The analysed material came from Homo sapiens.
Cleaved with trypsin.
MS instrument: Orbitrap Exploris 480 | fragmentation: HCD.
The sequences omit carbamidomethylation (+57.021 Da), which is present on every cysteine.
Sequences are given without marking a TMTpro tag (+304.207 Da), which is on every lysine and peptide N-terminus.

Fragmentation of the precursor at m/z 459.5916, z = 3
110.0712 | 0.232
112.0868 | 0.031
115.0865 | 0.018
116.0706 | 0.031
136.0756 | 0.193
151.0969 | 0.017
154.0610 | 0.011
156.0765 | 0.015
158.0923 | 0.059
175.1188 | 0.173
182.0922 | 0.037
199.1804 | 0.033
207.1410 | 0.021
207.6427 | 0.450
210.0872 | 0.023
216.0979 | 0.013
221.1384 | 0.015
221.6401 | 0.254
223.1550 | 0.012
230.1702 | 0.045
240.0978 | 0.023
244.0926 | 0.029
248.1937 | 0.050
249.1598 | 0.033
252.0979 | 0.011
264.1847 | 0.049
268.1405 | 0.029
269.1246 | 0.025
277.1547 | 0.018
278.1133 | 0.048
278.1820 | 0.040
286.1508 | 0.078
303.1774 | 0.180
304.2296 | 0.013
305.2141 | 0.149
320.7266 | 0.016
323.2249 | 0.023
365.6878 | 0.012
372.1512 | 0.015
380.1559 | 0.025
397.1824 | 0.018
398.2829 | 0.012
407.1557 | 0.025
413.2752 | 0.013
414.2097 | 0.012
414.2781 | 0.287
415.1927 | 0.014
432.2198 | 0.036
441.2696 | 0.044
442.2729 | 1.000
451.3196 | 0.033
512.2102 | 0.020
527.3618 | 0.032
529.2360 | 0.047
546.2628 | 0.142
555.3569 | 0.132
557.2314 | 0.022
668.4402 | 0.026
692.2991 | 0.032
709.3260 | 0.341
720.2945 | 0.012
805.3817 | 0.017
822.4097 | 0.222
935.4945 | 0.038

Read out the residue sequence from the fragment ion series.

In neutral form, the 3+ precursor at m/z 459.5916 has a mass of 1375.753 Da.

y series from the C-terminal end, starting value H2O + H+ (19.018):
y1 175.1188: +156.1010 = R
y2 303.1774: +128.0586 = Q
y3 432.2198: +129.0424 = E
y4 546.2628: +114.0430 = N
y5 709.3260: +163.0632 = Y
y6 822.4097: +113.0837 = L/I
y7 935.4945: +113.0848 = L/I
Whole peptide (MH+) minus the last y ion: 441.27 = H with the terminal +304.21

Series: b; read from: N-terminus; start: a proton (1.007):
b1 442.2729: +441.2656 = H with the terminal +304.21
b2 555.3569: +113.0840 = L/I
b3 668.4402: +113.0833 = L/I

The matched sequence, HILYNEQR, has a theoretical mass of 1375.753 Da. Note that the steps do not separate L from I.

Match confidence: high
Matched peaks:
110.07	H immonium
112.09	R-NH3 immonium
136.08	Y immonium
158.09	y1-NH3
175.12	y1
216.10	internal-NE-CO
221.64	b1++
244.09	internal-NE
249.16	internal-LY-CO
277.15	internal-LY
278.11	internal-YN
278.18	b2++
286.15	y2-NH3
303.18	y2
305.21	whole tag
372.15	internal-NEQ
407.16	internal-YNE
414.21	y3-H2O
414.28	a1
415.19	y3-NH3
432.22	y3
442.27	b1
527.36	a2
529.24	y4-NH3
546.26	y4
555.36	b2
668.44	b3
692.30	y5-NH3
709.33	y5
805.38	y6-NH3
822.41	y6
935.49	y7